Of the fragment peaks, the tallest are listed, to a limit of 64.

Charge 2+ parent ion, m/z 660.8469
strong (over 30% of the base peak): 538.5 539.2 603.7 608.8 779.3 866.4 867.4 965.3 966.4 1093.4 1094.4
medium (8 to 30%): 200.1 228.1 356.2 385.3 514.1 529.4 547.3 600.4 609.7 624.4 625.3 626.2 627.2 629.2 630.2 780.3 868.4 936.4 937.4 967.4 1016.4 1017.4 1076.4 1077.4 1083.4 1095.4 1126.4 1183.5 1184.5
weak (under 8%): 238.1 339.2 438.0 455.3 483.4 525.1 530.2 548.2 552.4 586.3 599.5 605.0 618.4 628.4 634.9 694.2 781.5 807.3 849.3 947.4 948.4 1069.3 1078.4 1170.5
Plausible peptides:
* NIQVSHQEFSK[Label:2H(4)] 99%
Modified residues: a SILAC label on K11
Chemical formula: C57H85[2H]4N17O19
Monoisotopic mass: 1319.6772 Da
Intensity explained: 58%
From protein: Programmed cell death 6-interacting protein (PDCD6IP, Q8WUM4)
Location: 628-638
Observed mass: 1319.679 Da
Residues whose order the peaks leave open: H6-Q7
Assigned peaks:
866.4: y7
965.3: y8
867.4: y7 iso1
603.7: y10^2
1093.4: y9
966.4: y8 iso1
1094.4: y9 iso1
779.3: y6
547.3: y9^2
356.2: b3
625.3: y5-NH3
1076.4: y9-NH3
1083.4: b9
1077.4: y9-NH3 iso1
385.3: y3
936.4: b8
780.3: y6 iso1
200.1: a2
514.1: y4
937.4: b8 iso1
228.1: b2
525.1: b5-NH3
455.3: b4
807.3: b7
948.4: y8-NH3
238.1: y2
947.4: y8-H2O
1170.5: b10
438.0: b4-NH3
849.3: y7-NH3
339.2: b3-NH3
483.4: y8^2

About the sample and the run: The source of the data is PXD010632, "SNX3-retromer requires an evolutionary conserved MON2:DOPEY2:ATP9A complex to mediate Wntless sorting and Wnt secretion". Species: Homo sapiens. The sample: strain: RPE-1; material: cell lysate; extract: GFP nanotrap immunoprecipitation; silac channels: GFP (light), GFP-SNX3 (medium), GFP-SNX12 (heavy). Digest: trypsin. The mass spectrometer used was LTQ Orbitrap Velos, with CID as the fragmentation method. Fragment tolerance: 0.5 m/z.